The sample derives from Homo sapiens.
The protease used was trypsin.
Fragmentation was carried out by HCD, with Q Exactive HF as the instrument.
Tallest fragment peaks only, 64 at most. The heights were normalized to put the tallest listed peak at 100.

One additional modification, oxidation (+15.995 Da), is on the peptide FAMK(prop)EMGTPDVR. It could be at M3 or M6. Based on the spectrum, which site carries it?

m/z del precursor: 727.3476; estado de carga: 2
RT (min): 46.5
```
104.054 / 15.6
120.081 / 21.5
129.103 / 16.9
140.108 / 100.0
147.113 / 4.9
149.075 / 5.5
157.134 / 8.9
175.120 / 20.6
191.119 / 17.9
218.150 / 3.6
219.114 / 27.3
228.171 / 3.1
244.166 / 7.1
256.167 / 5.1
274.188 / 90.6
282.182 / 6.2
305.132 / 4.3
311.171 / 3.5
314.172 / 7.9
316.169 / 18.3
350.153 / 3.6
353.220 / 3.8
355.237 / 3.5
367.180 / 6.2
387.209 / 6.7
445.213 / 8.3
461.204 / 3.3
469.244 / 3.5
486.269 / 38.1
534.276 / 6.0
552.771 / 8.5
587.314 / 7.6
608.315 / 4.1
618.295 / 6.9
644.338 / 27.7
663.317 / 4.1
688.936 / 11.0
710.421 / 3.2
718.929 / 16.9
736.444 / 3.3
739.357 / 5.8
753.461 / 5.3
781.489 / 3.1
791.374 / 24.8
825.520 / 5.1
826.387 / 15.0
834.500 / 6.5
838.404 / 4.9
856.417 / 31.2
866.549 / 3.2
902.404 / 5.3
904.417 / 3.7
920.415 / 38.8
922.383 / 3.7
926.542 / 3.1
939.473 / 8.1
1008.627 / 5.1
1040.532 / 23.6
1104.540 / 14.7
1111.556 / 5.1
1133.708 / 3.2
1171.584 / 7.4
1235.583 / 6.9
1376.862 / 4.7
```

The answer is M6, corresponding to FAMK(prop)EM(ox)GTPDVR. M6, not M3, is consistent with y7 at 791.374, y8 at 920.415 and y9 at 1104.540.

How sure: fairly high, 90%
Ion assignments: Imm-M = 104.054; Imm-F = 120.081; y1 = 175.120; a2 = 191.119; b2 = 219.114; y2 = 274.188; int K(prop)E = 314.172; int MK(prop) = 316.169; b3 = 350.153; int AMK(prop) = 387.209; int MK(prop)E = 445.213; y4-NH3 = 469.244; y4 = 486.269; b4 = 534.276; y9++ = 552.771; y5 = 587.314; y10++ = 618.295; y6 = 644.338; b5 = 663.317; y7 = 791.374; y8-CH4SO = 856.417; y8-H2O = 902.404; y8 = 920.415; y9 = 1104.540; y10-CH4SO = 1171.584; y10 = 1235.583